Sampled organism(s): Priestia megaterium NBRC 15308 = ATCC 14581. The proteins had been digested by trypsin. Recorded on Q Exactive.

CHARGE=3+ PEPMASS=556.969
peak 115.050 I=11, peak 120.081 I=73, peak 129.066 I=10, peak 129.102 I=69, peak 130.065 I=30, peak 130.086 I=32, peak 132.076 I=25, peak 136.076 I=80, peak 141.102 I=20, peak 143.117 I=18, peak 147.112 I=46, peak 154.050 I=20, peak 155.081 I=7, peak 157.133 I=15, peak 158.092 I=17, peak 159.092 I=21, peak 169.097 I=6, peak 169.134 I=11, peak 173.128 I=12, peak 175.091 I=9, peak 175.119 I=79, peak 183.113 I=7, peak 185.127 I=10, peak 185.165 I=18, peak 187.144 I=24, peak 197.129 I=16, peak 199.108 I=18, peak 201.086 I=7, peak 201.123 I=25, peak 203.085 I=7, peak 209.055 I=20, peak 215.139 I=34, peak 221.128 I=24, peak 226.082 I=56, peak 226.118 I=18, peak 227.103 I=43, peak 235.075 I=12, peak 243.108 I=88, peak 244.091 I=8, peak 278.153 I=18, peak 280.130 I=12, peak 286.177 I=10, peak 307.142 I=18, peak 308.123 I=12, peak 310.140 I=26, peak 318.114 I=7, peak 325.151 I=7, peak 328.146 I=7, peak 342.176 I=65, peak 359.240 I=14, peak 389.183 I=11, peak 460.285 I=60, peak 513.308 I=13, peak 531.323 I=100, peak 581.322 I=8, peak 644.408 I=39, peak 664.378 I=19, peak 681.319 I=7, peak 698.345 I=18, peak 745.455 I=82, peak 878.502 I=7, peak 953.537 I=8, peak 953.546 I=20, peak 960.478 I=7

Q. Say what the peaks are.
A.
175.119 → y1
359.240 → y3
460.285 → y4
531.323 → y5
644.408 → y6
745.455 → y7
243.108 → b2
342.176 → b3
698.345 → b6
158.092 → y1-NH3
513.308 → y5-H2O
953.537 → y9-H2O
226.082 → b2-NH3
325.151 → b3-NH3
681.319 → b6-NH3
286.177 → internal-TIA

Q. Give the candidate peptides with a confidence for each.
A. NQVIENPETIATAIR (confidence 99%)

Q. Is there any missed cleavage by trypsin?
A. There are none.